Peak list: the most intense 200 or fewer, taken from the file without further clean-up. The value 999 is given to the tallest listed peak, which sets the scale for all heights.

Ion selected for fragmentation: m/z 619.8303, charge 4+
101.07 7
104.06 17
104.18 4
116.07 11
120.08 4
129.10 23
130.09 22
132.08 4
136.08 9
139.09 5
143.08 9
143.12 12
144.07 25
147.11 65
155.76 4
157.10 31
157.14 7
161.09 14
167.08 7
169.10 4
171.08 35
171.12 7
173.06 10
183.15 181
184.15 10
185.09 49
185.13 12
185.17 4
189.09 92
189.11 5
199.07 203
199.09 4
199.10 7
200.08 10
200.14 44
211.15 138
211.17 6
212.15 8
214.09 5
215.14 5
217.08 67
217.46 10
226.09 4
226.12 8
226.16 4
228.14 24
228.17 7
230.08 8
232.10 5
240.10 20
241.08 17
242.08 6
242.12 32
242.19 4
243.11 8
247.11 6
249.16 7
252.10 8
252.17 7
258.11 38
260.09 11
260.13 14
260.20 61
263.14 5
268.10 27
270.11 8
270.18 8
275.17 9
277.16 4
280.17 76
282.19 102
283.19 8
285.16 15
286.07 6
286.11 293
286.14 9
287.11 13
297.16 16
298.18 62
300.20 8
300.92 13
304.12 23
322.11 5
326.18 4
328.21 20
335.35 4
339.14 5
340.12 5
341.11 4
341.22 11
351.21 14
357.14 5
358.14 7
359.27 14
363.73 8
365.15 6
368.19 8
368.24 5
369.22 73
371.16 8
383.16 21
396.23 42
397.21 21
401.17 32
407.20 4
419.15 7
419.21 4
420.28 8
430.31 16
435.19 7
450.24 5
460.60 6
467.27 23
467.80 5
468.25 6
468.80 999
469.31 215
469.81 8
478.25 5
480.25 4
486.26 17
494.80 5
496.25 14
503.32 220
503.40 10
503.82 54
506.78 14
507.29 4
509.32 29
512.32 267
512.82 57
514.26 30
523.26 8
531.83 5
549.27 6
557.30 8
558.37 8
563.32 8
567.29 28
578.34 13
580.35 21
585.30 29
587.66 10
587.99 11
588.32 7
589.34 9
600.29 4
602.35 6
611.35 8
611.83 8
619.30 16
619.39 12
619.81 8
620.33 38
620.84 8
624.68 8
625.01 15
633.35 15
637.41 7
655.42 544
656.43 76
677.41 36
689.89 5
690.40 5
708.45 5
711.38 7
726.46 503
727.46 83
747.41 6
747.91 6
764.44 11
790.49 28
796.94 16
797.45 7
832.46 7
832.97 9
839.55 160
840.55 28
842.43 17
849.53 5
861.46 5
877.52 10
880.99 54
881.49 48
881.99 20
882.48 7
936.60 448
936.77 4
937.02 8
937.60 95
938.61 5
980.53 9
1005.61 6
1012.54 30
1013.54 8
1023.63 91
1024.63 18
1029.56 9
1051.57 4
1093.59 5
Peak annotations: 147.11 y(1) | 1029.56 y(9) | 633.35 y(11)^2+ | 689.89 y(12)^2+ | 747.41 y(13)^2+ | 796.94 y(14)^2+ | 832.46 y(15)^2+ | 880.99 y(16)^2+ | 587.66 y(16)^3+ | 189.09 b(2) | 260.13 b(3) | 129.10 y(1)-18 | 130.09 y(1)-17 | 200.14 y(2)-18 | 1012.54 y(9)-17 | 506.78 y(9)-17^2+ | 171.08 b(2)-18 | 242.12 b(3)-18 | 161.09 a(2) | 101.07 imm Q | 587.99 y(16)^3+ 13C | 690.40 y(12)^2+ 13C | 747.91 y(13)^2+ 13C | 797.45 y(14)^2+ 13C | 832.97 y(15)^2+ 13C | 881.49 y(16)^2+ 13C | 881.99 y(16)^2+ 13C2 | 1013.54 y(9)-17 13C
Match: STAVDNQPAVDIHVLQGERPMAK (prob. 90%)
Modified residues: none
Chemical formula: C105H174N32O35S
Theoretical neutral mass: 2475.2540 Da
Precursor error: +15.4 ppm
Matched intensity: 9%
Bonds covered: 10 of 22
Source protein: Chaperone protein DnaK (dnaK, A0A1D2KP24)
Location: 397-419
Observed mass: 2475.292 Da
Peptide ends: one end was not made by the enzyme

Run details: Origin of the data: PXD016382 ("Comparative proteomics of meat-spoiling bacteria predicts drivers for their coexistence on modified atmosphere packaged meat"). Sample conditions: material: bacterial cells; medium: meat simulation medium; time: exponential growth phase. The proteins had been digested by trypsin. Spectra were recorded on Q Exactive HF-X using HCD fragmentation.